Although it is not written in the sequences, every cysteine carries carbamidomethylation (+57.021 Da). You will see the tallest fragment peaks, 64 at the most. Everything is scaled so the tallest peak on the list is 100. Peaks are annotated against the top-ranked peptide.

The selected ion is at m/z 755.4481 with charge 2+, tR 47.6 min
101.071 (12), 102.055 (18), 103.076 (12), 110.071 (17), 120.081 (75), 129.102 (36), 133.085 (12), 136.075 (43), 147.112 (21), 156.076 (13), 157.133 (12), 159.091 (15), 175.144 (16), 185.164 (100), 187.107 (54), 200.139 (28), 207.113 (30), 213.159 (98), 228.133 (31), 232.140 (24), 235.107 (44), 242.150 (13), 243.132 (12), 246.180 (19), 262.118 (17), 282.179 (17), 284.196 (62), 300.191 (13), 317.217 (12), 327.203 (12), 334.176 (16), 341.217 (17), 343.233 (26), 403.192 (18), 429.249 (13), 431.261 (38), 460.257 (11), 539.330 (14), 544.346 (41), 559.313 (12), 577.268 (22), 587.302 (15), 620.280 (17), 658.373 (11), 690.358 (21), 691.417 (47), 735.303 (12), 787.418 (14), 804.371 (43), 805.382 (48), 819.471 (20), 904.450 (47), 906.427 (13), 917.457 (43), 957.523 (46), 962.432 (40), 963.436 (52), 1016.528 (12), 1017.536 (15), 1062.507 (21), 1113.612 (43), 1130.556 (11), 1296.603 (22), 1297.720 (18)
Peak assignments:
m/z 147.112: y1
m/z 246.180: y2
m/z 343.233: y3
m/z 658.373: y6
m/z 787.418: y7
m/z 957.523: y9
m/z 1113.612: y11
m/z 213.159: b2
m/z 284.196: b3
m/z 129.102: y1-18
m/z 185.164: a2
m/z 242.150: int ALG
m/z 327.203: int LGVG
m/z 341.217: int VALG
m/z 102.055: immonium E
Proposed sequence: LVALGVGLEVSEPVK - 99%
Molecular formula: C69H120N16O21
Bonds covered: 9 of 14
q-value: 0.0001
Precursor neutral mass: 1508.882 Da

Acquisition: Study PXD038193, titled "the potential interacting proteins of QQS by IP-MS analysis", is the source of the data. The sample was obtained from Arabidopsis thaliana. The study looks for proteins that interact with QQS in Arabidopsis anthers at flower stages 12-15. Anthers from plants overexpressing tagged QQS (35S:QQS-Flag or 35S:QQS-GFP) and from wild type were immunoprecipitated with anti-FLAG or anti-GFP and analysed by MS. Wild type serves as the background control for each tag. The sample: material: anthers; time: flower stage 12-15; genotype: wild type; extract: anti-FLAG immunoprecipitation. Cleaved with trypsin. MS instrument: LTQ | fragmentation: HCD.